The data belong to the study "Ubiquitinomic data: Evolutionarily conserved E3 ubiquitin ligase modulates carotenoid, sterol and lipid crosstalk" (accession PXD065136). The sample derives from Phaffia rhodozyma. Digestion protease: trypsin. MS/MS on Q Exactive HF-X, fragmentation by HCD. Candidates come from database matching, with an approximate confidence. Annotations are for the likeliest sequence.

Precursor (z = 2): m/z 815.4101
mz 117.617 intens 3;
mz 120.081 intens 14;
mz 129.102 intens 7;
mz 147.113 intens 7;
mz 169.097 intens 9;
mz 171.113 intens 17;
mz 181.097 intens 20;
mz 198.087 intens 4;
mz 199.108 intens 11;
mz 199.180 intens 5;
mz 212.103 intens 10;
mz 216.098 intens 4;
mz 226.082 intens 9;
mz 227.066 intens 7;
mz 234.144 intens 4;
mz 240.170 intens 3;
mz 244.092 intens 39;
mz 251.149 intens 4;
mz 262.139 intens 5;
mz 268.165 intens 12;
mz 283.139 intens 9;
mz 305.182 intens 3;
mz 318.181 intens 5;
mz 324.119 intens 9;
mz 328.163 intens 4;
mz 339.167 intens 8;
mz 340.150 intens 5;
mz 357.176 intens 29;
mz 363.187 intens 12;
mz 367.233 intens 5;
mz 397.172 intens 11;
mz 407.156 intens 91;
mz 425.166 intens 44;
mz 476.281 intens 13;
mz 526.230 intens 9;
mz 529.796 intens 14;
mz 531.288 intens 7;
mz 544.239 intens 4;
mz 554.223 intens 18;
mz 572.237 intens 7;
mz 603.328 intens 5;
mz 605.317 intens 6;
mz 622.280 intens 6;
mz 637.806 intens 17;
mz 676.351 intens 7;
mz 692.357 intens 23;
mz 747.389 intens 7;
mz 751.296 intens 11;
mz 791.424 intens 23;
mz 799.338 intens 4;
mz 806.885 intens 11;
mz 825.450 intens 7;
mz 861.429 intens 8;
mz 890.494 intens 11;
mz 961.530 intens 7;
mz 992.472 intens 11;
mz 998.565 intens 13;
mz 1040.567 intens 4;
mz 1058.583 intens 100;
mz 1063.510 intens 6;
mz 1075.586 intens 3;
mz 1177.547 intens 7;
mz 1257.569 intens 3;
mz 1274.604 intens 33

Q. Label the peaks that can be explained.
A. 147.113 (y1+), 234.144 (y2+), 476.281 (y3+), 692.357 (y5+), 791.424 (y6+), 890.494 (y7+), 961.530 (y8+), 1058.583 (y9+), 529.796 (y9++), 603.328 (y10++), 227.066 (b2+), 324.119 (b3+), 425.166 (b4+), 572.237 (b5+), 129.102 (y1-H2O+), 1040.567 (y9-H2O+), 407.156 (b4-H2O+), 554.223 (b5-H2O+), 397.172 (a4+), 544.239 (a5+), 169.097 (int. PA), 171.113 (int. AV), 181.097 (int. PT-H2O), 199.108 (int. PT), 268.165 (int. PAV), 367.233 (int. PAVV), 120.081 (immonium F)

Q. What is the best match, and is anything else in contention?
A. (pyro)-QDPTFPAVVSEK(gg)SK
Confidence: 99%

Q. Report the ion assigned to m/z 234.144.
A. The ion observed at m/z 234.144 is y2+. It represents the last 2 residues (SK), charge 1+.

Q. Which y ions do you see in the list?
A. y1, y2, y3, y5, y6, y7, y8, y9 and y10.

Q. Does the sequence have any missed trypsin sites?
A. It has none.

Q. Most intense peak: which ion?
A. m/z 1058.583 is y9+: the last 9 residues (PAVVSEKSK), charge 1+.